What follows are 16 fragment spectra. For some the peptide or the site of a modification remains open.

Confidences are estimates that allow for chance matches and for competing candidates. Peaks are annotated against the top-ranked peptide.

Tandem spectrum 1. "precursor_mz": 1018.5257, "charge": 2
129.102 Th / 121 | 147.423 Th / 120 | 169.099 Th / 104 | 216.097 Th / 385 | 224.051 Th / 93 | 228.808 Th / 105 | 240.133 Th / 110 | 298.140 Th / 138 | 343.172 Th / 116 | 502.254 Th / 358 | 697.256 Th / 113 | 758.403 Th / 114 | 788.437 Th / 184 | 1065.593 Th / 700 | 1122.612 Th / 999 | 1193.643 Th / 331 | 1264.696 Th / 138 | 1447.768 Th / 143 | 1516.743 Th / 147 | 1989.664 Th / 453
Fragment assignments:
internal PA 169.099
b2 216.097
y3-NH3 343.172
y7 758.403
y10 1065.593
y11 1122.612
y12 1193.643
y13 1264.696
Best match: TNIPAGM(+15.99)AAAGPPLGPMLGQR [0.90]
Chemical formula: C87H146N26O26S2
Measured neutral mass: 2035.037 Da
Residues the ladder does not order: T1-N2, I3-A8, P12-L14, G15-R21

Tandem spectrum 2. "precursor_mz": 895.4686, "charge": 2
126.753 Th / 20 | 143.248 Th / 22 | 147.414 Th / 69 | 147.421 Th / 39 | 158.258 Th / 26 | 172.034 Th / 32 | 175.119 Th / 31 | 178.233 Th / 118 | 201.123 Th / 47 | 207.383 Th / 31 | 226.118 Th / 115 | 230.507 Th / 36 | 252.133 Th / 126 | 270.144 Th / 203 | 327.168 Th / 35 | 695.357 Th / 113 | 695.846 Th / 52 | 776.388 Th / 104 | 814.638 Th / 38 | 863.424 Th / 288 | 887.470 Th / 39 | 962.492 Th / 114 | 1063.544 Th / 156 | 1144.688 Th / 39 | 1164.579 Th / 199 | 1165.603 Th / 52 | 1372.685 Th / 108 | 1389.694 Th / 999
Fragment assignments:
y1 175.119
b2 201.123
internal PQ 226.118
b3-H2O 270.144
internal PQT 327.168
y14 2+ 695.357
y8 776.388
y9 863.424
y10 962.492
y11 1063.544
y12 1164.579
y14-NH3 1372.685
y14 1389.694
Best match: VTSLPQTTVSGSEGASIR [0.90]
Chemical formula: C74H128N22O29
Organism: Trichoplusia ni
Measured neutral mass: 1788.923 Da
Residues the ladder does not order: V1-T2, S3-L4, P5-Q6, G11-I17

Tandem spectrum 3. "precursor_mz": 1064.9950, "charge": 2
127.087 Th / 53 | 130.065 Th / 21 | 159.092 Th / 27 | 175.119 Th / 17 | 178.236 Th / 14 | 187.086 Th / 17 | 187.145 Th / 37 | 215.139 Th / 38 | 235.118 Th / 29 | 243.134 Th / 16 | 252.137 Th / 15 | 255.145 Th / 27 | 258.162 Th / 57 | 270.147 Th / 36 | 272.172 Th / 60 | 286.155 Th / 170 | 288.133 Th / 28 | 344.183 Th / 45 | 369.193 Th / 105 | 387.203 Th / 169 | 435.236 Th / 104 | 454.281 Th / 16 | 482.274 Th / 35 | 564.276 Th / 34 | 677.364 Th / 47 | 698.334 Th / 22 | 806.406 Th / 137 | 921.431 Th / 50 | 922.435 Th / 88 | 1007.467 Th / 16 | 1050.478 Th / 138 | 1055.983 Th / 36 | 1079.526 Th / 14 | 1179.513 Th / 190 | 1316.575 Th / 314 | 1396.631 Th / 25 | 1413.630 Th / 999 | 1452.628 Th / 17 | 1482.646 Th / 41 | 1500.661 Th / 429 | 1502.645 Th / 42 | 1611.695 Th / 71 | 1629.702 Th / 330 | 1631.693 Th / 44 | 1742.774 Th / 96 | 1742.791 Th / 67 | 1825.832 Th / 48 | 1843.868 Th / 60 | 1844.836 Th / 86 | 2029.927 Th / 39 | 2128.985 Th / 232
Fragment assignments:
W immonium 159.092
y1 175.119
internal TI-CO 187.145
internal TI 215.139
internal PH 235.118
internal IE 243.134
y2-NH3 255.145
a2 258.162
y2 272.172
b2 286.155
internal WT 288.133
internal TIE 344.183
b3-H2O 369.193
b3 387.203
y3 435.236
b4-H2O 482.274
y4 564.276
y5 677.364
y6 806.406
y7 921.431
y8 1050.478
precursor-H2O 2+ 1055.983
b9 1079.526
y9 1179.513
y10 1316.575
y11 1413.630
b12 1452.628
y12-H2O 1482.646
y12 1500.661
y13-H2O 1611.695
y13 1629.702
y14 1742.791
y15-H2O 1825.832
y16 2029.927
precursor 2128.985
Best match: VWTIESPHEEDEIEYPR [0.99]
Chemical formula: C95H137N23O33
Organism: Trichoplusia ni
Measured neutral mass: 2127.975 Da
Residues the ladder does not order: none

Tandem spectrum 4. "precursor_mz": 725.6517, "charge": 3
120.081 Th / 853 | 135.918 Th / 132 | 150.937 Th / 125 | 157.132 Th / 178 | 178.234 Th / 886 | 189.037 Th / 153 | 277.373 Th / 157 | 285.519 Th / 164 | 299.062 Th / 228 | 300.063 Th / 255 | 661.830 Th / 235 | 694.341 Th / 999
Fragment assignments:
F immonium 120.081
y6 694.341
Best match: ASDAFSDGPEDEFIGFDEVK [0.60]; else another sequence or form [0.40]
Measured neutral mass: 2173.933 Da

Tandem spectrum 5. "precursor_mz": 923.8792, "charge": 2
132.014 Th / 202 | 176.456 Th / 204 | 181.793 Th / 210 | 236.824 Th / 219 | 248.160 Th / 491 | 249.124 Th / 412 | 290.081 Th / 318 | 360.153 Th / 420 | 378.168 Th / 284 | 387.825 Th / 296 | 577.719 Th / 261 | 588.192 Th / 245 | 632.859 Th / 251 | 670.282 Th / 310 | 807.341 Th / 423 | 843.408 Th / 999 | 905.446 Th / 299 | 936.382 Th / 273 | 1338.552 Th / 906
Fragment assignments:
y2 248.160
a2 249.124
internal C(+57.02)E 290.081
b3-H2O 360.153
b3 378.168
y5 670.282
y6 807.341
y7 936.382
y10 1338.552
Best match: EFTMC(+57.02)EIEHFC(+57.02)DTK [0.90]
Chemical formula: C78H115N19O27S3
Organism: Trichoplusia ni
Measured neutral mass: 1845.744 Da
Residues the ladder does not order: E1-T3, C5-I7, F10-D12, T13-K14

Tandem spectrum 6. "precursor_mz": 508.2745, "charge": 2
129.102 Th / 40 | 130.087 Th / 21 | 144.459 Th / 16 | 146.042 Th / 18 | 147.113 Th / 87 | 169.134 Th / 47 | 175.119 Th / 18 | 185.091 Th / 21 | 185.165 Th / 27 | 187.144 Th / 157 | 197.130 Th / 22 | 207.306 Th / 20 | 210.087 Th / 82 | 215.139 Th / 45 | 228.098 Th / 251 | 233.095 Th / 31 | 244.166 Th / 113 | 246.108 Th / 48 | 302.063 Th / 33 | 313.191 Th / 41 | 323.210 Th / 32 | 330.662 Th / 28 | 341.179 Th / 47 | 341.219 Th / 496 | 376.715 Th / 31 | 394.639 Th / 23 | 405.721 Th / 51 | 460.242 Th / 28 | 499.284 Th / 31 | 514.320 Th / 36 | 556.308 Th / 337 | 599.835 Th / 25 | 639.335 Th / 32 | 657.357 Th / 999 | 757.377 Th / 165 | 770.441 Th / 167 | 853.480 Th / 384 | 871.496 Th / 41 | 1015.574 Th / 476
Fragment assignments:
y1-H2O 129.102
y1-NH3 130.087
y1 147.113
internal SP 185.091
internal TI-CO 187.144
internal TI-H2O 197.130
internal TI 215.139
b3-H2O 228.098
y2 244.166
b3 246.108
y3-H2O 323.210
b4-H2O 341.179
y3 341.219
y8-H2O 2+ 376.715
b5 460.242
y5 499.284
y6 556.308
y7 657.357
y8 770.441
y9-H2O 853.480
y9 871.496
Best match: GSTITGASPPK [0.99]
Chemical formula: C43H74N12O16
Organism: Spodoptera frugiperda
Measured neutral mass: 1014.534 Da
Residues the ladder does not order: G1-S2, A7-S8

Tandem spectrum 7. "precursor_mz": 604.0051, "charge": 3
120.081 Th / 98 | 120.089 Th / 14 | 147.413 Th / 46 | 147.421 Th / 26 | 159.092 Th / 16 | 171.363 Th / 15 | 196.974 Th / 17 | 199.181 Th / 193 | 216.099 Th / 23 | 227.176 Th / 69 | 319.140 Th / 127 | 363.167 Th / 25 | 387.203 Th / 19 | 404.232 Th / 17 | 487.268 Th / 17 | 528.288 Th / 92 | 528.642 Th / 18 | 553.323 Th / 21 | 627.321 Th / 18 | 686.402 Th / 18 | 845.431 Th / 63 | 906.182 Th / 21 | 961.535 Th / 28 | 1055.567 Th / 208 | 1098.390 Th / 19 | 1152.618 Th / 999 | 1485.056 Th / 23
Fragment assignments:
F immonium 120.081
a2 199.181
b2 227.176
internal FGN 319.140
y8 2+ 528.288
y4 553.323
y6 845.431
y8 1055.567
y9 1152.618
Best match: IIFGNLPPIYELHQR [0.90]
Chemical formula: C86H132N22O21
Measured neutral mass: 1808.993 Da
Residues the ladder does not order: F3-L6, P8-I9, Y10-E11, L12-R15

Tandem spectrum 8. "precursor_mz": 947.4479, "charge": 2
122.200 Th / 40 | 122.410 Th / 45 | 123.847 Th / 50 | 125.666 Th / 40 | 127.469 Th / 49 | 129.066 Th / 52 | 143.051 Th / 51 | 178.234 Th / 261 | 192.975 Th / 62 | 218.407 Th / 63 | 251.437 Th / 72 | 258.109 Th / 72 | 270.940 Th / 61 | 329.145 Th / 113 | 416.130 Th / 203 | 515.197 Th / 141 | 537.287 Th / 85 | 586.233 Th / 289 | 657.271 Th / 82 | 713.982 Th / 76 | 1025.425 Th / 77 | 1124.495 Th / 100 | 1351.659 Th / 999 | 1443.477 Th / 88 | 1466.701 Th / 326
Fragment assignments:
b2 129.066
b3 258.109
b4 329.145
y11 1351.659
y12 1466.701
Best match: GAEAVDPEDMSLVELYR [0.90]
Chemical formula: C81H128N20O30S
Measured neutral mass: 1892.881 Da
Residues the ladder does not order: G1-A2, P7-R17

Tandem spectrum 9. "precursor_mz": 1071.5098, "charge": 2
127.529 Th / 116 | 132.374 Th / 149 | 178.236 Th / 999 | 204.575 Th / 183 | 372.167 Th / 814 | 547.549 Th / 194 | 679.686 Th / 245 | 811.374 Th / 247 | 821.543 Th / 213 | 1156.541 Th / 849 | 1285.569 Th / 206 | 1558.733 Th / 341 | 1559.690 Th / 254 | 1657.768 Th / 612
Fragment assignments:
b3 372.167
y10 1156.541
y11 1285.569
y13 1558.733
y14 1657.768
Best match: AYHLVC(+57.02)LEPELEETPEGR [0.90]
Chemical formula: C93H144N24O32S
Measured neutral mass: 2141.005 Da
Residues the ladder does not order: A1-H3, C6-L7, P9-R18

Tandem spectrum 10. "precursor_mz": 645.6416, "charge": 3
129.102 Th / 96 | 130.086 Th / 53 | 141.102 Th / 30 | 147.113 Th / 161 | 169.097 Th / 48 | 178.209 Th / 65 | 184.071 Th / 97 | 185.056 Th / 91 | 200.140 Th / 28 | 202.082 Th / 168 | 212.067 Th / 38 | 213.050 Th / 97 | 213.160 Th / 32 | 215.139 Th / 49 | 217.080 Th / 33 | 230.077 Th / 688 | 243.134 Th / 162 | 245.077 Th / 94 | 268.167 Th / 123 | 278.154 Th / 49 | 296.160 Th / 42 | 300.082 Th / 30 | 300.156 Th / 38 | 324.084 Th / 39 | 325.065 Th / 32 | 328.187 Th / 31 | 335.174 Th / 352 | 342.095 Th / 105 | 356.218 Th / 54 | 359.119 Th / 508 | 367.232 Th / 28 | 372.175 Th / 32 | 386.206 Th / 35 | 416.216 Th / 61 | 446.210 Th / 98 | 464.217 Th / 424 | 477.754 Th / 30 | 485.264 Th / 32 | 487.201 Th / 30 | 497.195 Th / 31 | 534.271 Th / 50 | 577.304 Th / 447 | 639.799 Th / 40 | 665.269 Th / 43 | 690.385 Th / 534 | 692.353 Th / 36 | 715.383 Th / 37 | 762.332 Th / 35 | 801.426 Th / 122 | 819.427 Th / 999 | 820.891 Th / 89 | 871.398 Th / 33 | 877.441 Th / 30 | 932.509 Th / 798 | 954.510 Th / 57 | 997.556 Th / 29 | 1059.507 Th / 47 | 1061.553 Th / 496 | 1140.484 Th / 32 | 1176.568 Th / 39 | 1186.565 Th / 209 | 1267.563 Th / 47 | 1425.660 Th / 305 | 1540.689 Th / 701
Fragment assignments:
y1-H2O 129.102
y1-NH3 130.086
y1 147.113
a3 268.167
b3-H2O 278.154
b3 296.160
internal IVD 328.187
y3-NH3 386.206
b8-NH3 2+ 464.217
y4 534.271
y11 2+ 639.799
y12 1425.660
y13 1540.689
Best match: (-17.03)-QAIVDFMRDPSSAMQQK [0.99]
Chemical formula: C82H131N23O27S2
Organism: Trichoplusia ni
Measured neutral mass: 1933.903 Da
Residues the ladder does not order: Q1-I3, M7-A13, M14-Q16

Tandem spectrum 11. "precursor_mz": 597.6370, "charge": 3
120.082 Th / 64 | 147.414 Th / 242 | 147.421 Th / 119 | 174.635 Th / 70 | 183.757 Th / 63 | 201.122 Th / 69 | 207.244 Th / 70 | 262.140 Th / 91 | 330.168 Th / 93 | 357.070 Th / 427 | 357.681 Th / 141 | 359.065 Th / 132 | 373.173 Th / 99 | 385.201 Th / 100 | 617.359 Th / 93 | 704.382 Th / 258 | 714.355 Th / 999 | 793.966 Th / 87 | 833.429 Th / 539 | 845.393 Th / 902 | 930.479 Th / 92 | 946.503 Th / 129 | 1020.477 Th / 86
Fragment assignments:
internal SL 201.122
y2 262.140
internal IES 330.168
b6 2+ 357.681
y3-H2O 373.173
y5 617.359
y6 704.382
b6 714.355
y7 833.429
b7 845.393
y8 946.503
Best match: LRQSNDMIESLLEDK [0.90]
Chemical formula: C74H127N21O28S
Organism: Trichoplusia ni
Measured neutral mass: 1789.889 Da
Residues the ladder does not order: L1-D6, L11-E13, D14-K15

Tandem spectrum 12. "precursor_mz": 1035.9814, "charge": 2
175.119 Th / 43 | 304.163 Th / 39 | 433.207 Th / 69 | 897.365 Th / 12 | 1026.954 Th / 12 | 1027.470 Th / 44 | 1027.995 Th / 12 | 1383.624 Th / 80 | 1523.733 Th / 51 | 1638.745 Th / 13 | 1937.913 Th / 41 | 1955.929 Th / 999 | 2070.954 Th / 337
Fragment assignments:
y1 175.119
y2 304.163
y3 433.207
y6 897.365
precursor-NH3 2+ 1027.470
y10 1383.624
b12 1523.733
b13 1638.745
y15-H2O 1937.913
y15 1955.929
precursor 2070.954
Best match: DPYGVRPLFEYWDEER [0.90]
Chemical formula: C96H131N23O29
Organism: Trichoplusia ni
Measured neutral mass: 2069.948 Da
Residues the ladder does not order: P2-R6, P7-E10, Y11-W12

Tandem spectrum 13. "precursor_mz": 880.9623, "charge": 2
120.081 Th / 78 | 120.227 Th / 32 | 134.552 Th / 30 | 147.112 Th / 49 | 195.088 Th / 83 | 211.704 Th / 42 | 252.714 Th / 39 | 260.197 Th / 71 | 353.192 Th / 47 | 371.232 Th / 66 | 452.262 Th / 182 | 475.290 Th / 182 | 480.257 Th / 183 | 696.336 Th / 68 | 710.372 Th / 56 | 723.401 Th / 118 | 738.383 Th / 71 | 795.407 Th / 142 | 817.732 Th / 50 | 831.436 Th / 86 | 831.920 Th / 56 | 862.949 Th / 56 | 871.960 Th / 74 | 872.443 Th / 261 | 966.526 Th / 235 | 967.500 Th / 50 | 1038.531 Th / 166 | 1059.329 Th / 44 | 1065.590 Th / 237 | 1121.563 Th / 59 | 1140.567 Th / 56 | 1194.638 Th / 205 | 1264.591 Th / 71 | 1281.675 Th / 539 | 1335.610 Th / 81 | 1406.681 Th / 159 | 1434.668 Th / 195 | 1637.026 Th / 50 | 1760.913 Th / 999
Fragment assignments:
F immonium 120.081
y1 147.112
internal GH 195.088
y2 260.197
y3-NH3 371.232
a5 452.262
y4 475.290
b5 480.257
b7 696.336
y6 723.401
y14 2+ 738.383
b8 795.407
y16 2+ 831.436
precursor-H2O 2+ 871.960
precursor-NH3 2+ 872.443
y9 966.526
b11 1038.531
y10 1065.590
b12-H2O 1121.563
y11 1194.638
y12 1281.675
precursor 1760.913
Best match: VSVGHSEVSGVTFSQLK [0.99]
Chemical formula: C77H125N21O26
Organism: Trichoplusia ni
Measured neutral mass: 1759.910 Da
Residues the ladder does not order: S2-V3, G4-H5, S9-V11, T12-F13, S14-Q15

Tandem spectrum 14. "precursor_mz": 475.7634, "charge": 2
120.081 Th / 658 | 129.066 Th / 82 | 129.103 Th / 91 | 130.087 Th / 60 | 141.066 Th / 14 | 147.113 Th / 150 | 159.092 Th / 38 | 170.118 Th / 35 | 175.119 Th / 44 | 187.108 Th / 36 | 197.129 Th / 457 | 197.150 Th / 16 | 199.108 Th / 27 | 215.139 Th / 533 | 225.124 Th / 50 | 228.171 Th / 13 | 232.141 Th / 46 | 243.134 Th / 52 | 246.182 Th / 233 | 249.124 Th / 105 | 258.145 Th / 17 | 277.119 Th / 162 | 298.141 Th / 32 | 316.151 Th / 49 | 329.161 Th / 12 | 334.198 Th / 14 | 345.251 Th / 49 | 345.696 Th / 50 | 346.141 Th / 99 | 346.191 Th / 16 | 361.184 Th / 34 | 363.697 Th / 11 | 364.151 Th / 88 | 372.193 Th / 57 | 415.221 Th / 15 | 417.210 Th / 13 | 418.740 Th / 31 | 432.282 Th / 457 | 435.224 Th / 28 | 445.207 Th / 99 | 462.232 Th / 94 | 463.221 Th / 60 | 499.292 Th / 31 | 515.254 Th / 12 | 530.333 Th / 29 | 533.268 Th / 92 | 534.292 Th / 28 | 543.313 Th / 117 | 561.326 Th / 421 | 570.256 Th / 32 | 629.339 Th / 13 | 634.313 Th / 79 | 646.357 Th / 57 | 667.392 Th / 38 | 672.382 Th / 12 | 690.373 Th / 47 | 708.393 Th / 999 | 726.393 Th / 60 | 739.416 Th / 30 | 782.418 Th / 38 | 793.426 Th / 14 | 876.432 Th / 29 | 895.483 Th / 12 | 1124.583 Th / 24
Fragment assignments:
F immonium 120.081
y1-H2O 129.103
y1-NH3 130.087
y1 147.113
internal SV 187.108
a2 215.139
b2-H2O 225.124
y2-H2O 228.171
b2 243.134
y2 246.182
internal FE-CO 249.124
internal FE 277.119
internal ESV-H2O 298.141
internal ESV 316.151
y3 345.251
y6-H2O 2+ 345.696
internal FES-H2O 346.141
y6-NH3 2+ 346.191
internal FES 364.151
b3-H2O 372.193
internal ESVV 415.221
y4 432.282
internal FESV 463.221
y5-H2O 543.313
y5 561.326
y6 708.393
Best match: EIFESVVK [0.99]
Chemical formula: C44H71N9O14
Organism: Trichoplusia ni
Measured neutral mass: 949.512 Da
Residues the ladder does not order: E1-I2

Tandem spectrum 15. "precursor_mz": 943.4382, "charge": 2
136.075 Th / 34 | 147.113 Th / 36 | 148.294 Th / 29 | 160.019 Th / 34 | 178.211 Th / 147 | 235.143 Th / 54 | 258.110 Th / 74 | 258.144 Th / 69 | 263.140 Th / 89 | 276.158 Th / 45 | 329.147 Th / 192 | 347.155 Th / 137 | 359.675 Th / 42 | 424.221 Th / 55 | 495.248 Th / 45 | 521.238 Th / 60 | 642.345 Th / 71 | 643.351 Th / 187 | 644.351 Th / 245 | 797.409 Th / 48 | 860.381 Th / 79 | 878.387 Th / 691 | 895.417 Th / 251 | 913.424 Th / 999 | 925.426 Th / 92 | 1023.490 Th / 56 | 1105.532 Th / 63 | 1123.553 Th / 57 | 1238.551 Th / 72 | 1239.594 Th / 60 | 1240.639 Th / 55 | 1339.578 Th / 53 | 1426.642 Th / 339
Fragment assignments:
y1 147.113
b3-H2O 258.110
y2-H2O 258.144
y2 276.158
b4-H2O 329.147
b4 347.155
y4 521.238
y10-H2O 1105.532
y11 1238.551
y12 1339.578
y13 1426.642
Best match: SSTAISTDTGTLTENMEK [0.90]
Chemical formula: C75H128N20O34S
Organism: Trichoplusia ni
Measured neutral mass: 1884.862 Da
Residues the ladder does not order: S1-A4, D8-E14, N15-M16

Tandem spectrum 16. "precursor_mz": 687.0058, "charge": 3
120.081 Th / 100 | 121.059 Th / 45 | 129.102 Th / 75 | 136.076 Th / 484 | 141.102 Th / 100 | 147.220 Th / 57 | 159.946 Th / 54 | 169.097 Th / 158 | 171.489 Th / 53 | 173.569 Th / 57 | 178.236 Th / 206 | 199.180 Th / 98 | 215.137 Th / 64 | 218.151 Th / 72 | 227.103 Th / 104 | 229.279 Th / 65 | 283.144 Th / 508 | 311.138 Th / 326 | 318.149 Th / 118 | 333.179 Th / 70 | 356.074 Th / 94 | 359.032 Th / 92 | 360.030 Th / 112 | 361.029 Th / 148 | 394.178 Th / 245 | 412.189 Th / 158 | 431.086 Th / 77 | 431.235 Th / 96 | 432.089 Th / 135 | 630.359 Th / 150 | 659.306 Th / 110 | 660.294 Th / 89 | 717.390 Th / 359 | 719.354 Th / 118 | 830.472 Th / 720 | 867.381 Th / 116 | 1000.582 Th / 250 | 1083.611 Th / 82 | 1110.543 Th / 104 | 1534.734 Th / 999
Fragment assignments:
F immonium 120.081
y1-H2O 129.102
Y immonium 136.076
y2 218.151
internal PE 227.103
a2 283.144
b2 311.138
y3 333.179
b3-H2O 394.178
b3 412.189
y13 2+ 719.354
y10 1110.543
y14 1534.734
Best match: YFTLPPETPESEVHVDAK [0.90]
Chemical formula: C94H139N21O31
Organism: Trichoplusia ni
Measured neutral mass: 2057.996 Da
Residues the ladder does not order: Y1-F2, P6-T8, P9-V15, A17-K18

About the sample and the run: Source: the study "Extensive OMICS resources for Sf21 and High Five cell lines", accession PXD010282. Species in the dataset: Spodoptera frugiperda and Trichoplusia ni. Proteins were digested with trypsin. Fragments with a clear isotope pattern were recalculated as singly charged ions.